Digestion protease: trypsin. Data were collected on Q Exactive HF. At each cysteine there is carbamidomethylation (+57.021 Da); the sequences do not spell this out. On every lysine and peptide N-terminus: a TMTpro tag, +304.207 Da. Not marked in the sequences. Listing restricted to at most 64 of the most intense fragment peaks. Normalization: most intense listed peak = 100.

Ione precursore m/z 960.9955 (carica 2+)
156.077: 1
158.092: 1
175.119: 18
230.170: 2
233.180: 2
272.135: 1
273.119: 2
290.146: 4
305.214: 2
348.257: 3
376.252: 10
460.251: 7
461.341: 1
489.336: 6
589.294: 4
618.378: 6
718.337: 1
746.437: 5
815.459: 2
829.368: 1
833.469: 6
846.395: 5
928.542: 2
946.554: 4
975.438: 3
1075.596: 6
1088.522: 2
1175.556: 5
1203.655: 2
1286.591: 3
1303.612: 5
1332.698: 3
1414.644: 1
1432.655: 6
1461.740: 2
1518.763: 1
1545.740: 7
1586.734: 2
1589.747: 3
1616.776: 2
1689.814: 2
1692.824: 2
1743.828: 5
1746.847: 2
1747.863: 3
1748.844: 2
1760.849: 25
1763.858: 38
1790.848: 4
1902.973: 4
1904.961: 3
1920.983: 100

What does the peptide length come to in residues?
14 residues in total.

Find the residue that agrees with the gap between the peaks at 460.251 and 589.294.
Here the gap is 129.043, a match for glutamate (E) with its residue mass of 129.043.

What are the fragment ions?
158.092: y1-NH3, 175.119: y1, 272.135: y2-H2O, 273.119: y2-NH3, 290.146: y2, 305.214: intact tag, 348.257: a1, 376.252: b1, 460.251: y4, 461.341: a2, 489.336: b2, 589.294: y5, 618.378: b3, 718.337: y6, 746.437: b4, 815.459: b5-H2O, 829.368: y7-NH3, 833.469: b5, 846.395: y7, 928.542: b6-H2O, 946.554: b6, 975.438: y8, 1075.596: b7, 1088.522: y9, 1175.556: y10, 1203.655: b8, 1286.591: y11-NH3, 1303.612: y11, 1332.698: b9, 1414.644: y12-H2O, 1432.655: y12, 1461.740: b10, 1518.763: b11, 1545.740: y13, 1920.983: parent

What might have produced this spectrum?
AIEQSIEQEEGLN(+0.98)R - 0.99

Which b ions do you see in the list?
b1, b2, b3, b4, b5, b6, b7, b8, b9, b10 and b11.

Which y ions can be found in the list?
y1, y2, y4, y5, y6, y7, y8, y9, y10, y11, y12 and y13.